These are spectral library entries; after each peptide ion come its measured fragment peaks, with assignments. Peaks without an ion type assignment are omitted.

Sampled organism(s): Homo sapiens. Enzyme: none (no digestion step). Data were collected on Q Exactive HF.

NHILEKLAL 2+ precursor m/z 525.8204
84.045/5 <imm E-H2O>; 84.081/19 <imm K-NH3>; 86.097/100 <imm L/I>
102.055/6 <imm E>; 110.072/11 <imm H>; 132.102/15 <y1>
185.129/4 <y2-H2O>; 199.181/6 <int. IL-CO>; 203.139/12 <y2>
227.176/6 <int. IL>; 235.083/18 <b2-NH3>; 252.109/42 <b2>
348.167/4 <b3-NH3>; 365.194/16 <b3>; 371.230/5 <int. LEK>
484.314/4 <int. ILEK>; 555.353/5 <y5-H2O>; 607.321/6 <b5>
686.445/6 <y6>; 799.530/4 <y7>
Certainty: high